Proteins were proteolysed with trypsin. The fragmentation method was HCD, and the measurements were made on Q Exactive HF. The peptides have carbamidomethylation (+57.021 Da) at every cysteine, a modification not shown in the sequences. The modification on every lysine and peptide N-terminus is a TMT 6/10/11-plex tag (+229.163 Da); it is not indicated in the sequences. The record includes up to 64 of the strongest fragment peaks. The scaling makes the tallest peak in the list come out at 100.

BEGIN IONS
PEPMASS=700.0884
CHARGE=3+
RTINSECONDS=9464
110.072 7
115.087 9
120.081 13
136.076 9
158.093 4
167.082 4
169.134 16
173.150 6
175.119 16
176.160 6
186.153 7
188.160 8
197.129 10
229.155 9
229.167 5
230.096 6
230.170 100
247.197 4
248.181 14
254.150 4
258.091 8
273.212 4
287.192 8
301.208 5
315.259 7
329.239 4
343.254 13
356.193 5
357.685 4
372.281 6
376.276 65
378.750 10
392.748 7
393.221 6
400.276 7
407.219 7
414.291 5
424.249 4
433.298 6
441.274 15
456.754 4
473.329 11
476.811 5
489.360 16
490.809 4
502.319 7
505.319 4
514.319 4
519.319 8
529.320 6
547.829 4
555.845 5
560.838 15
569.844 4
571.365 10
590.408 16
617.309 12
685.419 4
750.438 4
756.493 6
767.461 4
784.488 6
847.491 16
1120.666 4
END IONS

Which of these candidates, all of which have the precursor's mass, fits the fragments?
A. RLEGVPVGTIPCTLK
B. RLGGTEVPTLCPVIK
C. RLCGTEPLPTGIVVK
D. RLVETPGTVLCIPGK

Result: A, RLEGVPVGTIPCTLK. Matching b and y ions: 13 for A, 2 for B, 1 for C and 2 for D.

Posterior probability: 0.98
Fragment matches: 230.170: intact tag | 254.150: int GVP | 287.192: y3-NH3^2 | 376.276: y1 | 392.748: b5^2 | 424.249: y5^2 | 441.274: b6^2 | 489.360: y2 | 490.809: b7^2 | 519.319: b8^2 | 560.838: b9-H2O^2 | 569.844: b9^2 | 590.408: y3 | 685.419: b4 | 750.438: y4 | 756.493: a5 | 767.461: b5-NH3 | 784.488: b5 | 847.491: y5 | 1120.666: b9-H2O